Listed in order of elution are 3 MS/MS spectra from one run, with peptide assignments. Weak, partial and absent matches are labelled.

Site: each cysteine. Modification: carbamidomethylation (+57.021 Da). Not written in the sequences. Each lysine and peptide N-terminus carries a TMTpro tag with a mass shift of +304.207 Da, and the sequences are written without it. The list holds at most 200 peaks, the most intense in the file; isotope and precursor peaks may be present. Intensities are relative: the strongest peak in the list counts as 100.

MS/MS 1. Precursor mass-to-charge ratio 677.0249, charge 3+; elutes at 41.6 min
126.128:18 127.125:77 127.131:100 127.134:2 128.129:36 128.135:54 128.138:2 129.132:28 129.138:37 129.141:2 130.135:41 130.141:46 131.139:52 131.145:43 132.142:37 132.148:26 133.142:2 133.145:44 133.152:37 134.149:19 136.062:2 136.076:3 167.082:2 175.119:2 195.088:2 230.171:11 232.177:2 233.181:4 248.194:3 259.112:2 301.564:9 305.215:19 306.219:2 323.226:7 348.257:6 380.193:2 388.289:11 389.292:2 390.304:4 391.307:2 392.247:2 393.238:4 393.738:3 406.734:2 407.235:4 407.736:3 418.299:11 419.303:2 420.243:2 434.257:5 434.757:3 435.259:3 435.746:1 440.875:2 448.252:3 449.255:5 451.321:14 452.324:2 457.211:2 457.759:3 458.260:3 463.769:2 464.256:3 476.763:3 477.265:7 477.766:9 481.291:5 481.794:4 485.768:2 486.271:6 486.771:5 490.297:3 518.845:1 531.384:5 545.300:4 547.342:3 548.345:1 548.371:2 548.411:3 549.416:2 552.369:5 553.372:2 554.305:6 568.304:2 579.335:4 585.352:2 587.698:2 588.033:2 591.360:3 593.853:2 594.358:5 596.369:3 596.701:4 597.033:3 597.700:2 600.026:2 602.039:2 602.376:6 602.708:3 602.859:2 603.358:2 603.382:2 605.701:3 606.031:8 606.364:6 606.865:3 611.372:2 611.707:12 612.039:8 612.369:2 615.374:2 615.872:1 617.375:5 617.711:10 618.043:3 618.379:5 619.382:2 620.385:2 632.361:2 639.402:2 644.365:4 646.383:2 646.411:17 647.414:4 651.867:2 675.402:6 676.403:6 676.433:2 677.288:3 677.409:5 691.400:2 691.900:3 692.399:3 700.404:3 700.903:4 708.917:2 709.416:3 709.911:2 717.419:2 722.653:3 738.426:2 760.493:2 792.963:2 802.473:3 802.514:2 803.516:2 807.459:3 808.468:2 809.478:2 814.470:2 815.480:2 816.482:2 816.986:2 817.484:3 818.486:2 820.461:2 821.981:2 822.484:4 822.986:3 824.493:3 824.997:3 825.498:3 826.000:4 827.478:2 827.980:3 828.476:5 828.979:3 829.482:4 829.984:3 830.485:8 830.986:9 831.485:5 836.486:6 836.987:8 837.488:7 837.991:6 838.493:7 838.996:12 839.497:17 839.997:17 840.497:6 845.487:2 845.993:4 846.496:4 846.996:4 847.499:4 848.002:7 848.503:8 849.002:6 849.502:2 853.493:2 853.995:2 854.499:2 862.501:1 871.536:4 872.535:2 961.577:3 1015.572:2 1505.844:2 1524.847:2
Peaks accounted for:
mz,ion
126.128,reporter
127.125,reporter
127.131,reporter
127.134,reporter
128.129,reporter
128.135,reporter
128.138,reporter
129.132,reporter
129.138,reporter
129.141,reporter
130.135,reporter
130.141,reporter
131.139,reporter
131.145,reporter
132.142,reporter
132.148,reporter
133.142,reporter
133.145,reporter
133.152,reporter
134.149,reporter
305.215,intact tag
306.219,intact tag isotope
390.304,a(1)
391.307,a(1) isotope
418.299,b(1)
419.303,b(1) isotope
451.321,y(1)
452.324,y(1) isotope
481.291,y(6)-H3PO4 2+
481.794,y(6)-H3PO4 2+ isotope
531.384,b(2)
552.369,y(2)
553.372,y(2) isotope
639.402,y(3)
646.411,b(3)
647.414,b(3) isotope
802.514,b(4)
803.516,b(4) isotope
871.536,b(5)-H3PO4
872.535,b(5)-H3PO4 isotope
961.577,y(6)-H3PO4
Best candidate: LLDRS[Phospho]PS[Phospho]RSTK with an M+1 precursor
How sure: fair
Next best: LLDRS[Phospho]PSRS[Phospho]TK with an M+1 precursor (speculative)
Positional isomers that this scan does not fully resolve.
Taxon: Mus musculus

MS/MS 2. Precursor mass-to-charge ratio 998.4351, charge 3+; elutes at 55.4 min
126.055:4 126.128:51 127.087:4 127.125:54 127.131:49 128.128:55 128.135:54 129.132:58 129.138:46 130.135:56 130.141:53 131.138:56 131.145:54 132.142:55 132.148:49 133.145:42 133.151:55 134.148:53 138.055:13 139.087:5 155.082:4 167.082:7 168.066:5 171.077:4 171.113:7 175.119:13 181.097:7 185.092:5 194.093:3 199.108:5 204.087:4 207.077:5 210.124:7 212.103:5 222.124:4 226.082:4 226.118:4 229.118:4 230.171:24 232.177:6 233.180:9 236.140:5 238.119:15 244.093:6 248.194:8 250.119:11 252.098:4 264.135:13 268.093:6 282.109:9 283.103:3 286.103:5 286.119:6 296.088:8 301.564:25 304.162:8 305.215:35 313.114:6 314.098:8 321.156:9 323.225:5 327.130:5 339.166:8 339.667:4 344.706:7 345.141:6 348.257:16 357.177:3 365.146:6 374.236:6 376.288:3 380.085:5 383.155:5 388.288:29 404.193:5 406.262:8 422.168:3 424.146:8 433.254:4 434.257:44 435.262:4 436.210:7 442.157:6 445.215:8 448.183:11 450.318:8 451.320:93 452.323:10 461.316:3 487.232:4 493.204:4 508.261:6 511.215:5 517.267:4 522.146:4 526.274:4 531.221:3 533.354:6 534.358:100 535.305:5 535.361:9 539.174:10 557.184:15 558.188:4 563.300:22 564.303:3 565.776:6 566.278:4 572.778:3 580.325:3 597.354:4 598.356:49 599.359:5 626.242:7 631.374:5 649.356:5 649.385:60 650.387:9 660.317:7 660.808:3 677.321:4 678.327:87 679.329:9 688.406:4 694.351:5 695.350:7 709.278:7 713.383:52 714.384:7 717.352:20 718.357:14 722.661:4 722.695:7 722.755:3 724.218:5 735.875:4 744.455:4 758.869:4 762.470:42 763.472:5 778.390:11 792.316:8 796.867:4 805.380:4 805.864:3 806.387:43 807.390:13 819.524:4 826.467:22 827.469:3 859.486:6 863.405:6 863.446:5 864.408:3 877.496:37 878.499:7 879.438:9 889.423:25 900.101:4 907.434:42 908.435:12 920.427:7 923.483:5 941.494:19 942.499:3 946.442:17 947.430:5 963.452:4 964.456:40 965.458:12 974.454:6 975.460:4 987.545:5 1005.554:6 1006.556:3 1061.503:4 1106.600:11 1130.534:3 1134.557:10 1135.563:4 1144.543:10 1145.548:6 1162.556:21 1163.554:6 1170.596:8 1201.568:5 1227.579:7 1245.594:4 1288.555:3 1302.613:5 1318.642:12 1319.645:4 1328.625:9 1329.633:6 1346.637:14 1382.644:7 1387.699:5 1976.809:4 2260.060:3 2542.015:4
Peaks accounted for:
mz,ion
126.128,reporter
127.125,reporter
127.131,reporter
128.128,reporter
128.135,reporter
129.132,reporter
129.138,reporter
130.135,reporter
130.141,reporter
131.138,reporter
131.145,reporter
132.142,reporter
132.148,reporter
133.145,reporter
133.151,reporter
134.148,reporter
305.215,intact tag
327.130,int. N[Deamidated]QT-H2O
345.141,int. N[Deamidated]QT
357.177,int. QDL
406.262,a(1)
434.257,b(1)
435.262,b(1) isotope
451.320,y(1)
452.323,y(1) isotope
526.274,y(6)-H2O 2+
534.358,y(2)-CH4SO
535.305,a(2)
535.361,y(2)-CH4SO isotope
563.300,b(2)
564.303,b(2) isotope
598.356,y(2)
599.359,y(2) isotope
649.385,y(3)-CH4SO
650.387,y(3)-CH4SO isotope
660.317,b(3)-H2O
678.327,b(3)
679.329,b(3) isotope
713.383,y(3)
714.384,y(3) isotope
762.470,y(4)-CH4SO
763.472,y(4)-CH4SO isotope
778.390,a(4)
806.387,b(4)
807.390,b(4) isotope
826.467,y(4)
827.469,y(4) isotope
877.496,y(5)-CH4SO
878.499,y(5)-CH4SO isotope
879.438,a(5)
889.423,b(5)-H2O
907.434,b(5)
908.435,b(5) isotope
923.483,y(5)-H2O
941.494,y(5)
942.499,y(5) isotope
946.442,b(6)-H2O
947.430,b(6)-NH3
964.456,b(6)
965.458,b(6) isotope
1005.554,y(6)-CH4SO
1006.556,y(6)-CH4SO isotope
1061.503,b(7)
1106.600,y(7)-CH4SO
1144.543,b(8)-H3PO4
1145.548,b(8)-H3PO4 isotope
1170.596,y(7)
2542.015,y(19)-H2O
Best candidate: EEN[Deamidated]QTGPT[Phospho]T[Phospho]TPSDTQDLDM[Oxidation]K
How sure: good
Next best: none
Error: +1.3 ppm; Share of listed intensity explained: 69%; Taxon: Mus musculus

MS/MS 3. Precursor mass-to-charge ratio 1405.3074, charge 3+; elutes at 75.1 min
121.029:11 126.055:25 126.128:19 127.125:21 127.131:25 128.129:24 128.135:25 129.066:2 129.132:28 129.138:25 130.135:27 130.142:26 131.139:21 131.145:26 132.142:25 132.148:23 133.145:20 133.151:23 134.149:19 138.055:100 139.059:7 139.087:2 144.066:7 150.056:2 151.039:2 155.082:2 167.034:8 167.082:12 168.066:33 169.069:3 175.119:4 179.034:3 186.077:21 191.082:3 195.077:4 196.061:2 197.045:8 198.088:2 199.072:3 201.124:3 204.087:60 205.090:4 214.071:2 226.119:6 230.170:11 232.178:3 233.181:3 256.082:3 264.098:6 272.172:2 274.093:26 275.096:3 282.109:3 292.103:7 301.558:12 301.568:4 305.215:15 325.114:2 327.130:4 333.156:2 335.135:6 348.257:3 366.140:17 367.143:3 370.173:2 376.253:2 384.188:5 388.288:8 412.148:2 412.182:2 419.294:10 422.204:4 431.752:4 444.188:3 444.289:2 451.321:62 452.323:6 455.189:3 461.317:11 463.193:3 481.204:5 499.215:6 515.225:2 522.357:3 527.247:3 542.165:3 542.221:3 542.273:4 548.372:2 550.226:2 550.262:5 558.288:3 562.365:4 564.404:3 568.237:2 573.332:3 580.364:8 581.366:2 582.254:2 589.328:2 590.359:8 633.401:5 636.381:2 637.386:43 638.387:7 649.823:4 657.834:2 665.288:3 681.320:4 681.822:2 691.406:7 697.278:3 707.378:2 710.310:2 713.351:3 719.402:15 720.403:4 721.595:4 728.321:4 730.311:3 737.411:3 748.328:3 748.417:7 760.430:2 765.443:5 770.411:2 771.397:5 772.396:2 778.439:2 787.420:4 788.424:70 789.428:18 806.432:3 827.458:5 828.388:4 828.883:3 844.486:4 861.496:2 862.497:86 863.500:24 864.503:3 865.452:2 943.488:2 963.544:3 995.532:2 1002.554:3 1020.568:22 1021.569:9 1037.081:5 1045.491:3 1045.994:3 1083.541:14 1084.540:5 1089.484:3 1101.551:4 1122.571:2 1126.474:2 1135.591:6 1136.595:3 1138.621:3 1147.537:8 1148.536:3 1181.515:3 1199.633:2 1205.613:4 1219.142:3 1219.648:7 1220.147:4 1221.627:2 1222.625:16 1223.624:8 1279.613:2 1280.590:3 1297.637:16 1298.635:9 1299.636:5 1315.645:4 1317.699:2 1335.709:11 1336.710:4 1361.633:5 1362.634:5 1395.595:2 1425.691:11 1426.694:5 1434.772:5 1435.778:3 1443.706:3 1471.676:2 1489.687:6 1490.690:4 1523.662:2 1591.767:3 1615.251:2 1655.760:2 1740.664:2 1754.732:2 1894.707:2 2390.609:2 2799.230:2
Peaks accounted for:
mz,ion
126.128,reporter
127.125,reporter
127.131,reporter
128.129,reporter
128.135,reporter
129.132,reporter
129.138,reporter
130.135,reporter
130.142,reporter
131.139,reporter
131.145,reporter
132.142,reporter
132.148,reporter
133.145,reporter
133.151,reporter
134.149,reporter
201.124,int. SI
226.119,int. QP
305.215,intact tag
384.188,int. PSAQ
412.182,int. PQGE
431.752,y(5) 2+
451.321,y(1)
452.323,y(1) isotope
461.317,b(1)
499.215,int. PSAQD
562.365,a(2)
573.332,b(2)-NH3
580.364,y(2)
581.366,y(2) isotope
590.359,b(2)
637.386,y(3)
638.387,y(3) isotope
681.320,b(9)-H3PO4 2+
681.822,b(9)-H3PO4 2+ isotope
691.406,a(3)
719.402,b(3)
720.403,b(3) isotope
730.311,b(9) 2+
748.417,y(4)-NH3
765.443,y(4)
788.424,b(4)-H3PO4
789.428,b(4)-H3PO4 isotope
844.486,y(5)-H2O
862.497,y(5)
863.500,y(5) isotope
864.503,y(5) 2nd isotope
963.544,y(6)
1002.554,y(7)-H2O
1020.568,y(7)
1021.569,y(7) isotope
1126.474,b(17)-H3PO4 2+
1135.591,y(8)
1136.595,y(8) isotope
1147.537,b(7)-H3PO4
1148.536,b(7)-H3PO4 isotope
1181.515,b(7)-CH4SO
1222.625,y(9)
1223.624,y(9) isotope
1280.590,b(8)-CH4SO
1317.699,y(10)-H2O
1335.709,y(10)
1336.710,y(10) isotope
1361.633,b(9)-H3PO4
1362.634,b(9)-H3PO4 isotope
1434.772,y(11)
1435.778,y(11) isotope
1489.687,b(10)-H3PO4
1490.690,b(10)-H3PO4 isotope
1655.760,y(28)-NH3 2+
Best candidate: REES[Phospho]PM[Oxidation]DVDQPS[Phospho]PSAQDTQSIVISDGTPQGEK with an M+1 precursor
How sure: speculative
Next best: REES[Phospho]PM[Oxidation]DVDQPSPSAQDTQS[Phospho]IVISDGTPQGEK with an M+1 precursor (speculative); REES[Phospho]PM[Oxidation]DVDQPSPSAQDT[Phospho]QSIVISDGTPQGEK with an M+1 precursor (speculative); REES[Phospho]PM[Oxidation]DVDQPSPS[Phospho]AQDTQSIVISDGTPQGEK with an M+1 precursor (speculative)
Positional isomers that this scan does not fully resolve.
Taxon: Mus musculus

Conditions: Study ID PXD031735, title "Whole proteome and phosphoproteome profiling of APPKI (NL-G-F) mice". The material is from Mus musculus. Digestion: trypsin. The fragmentation method was HCD, and the measurements were made on Q Exactive HF.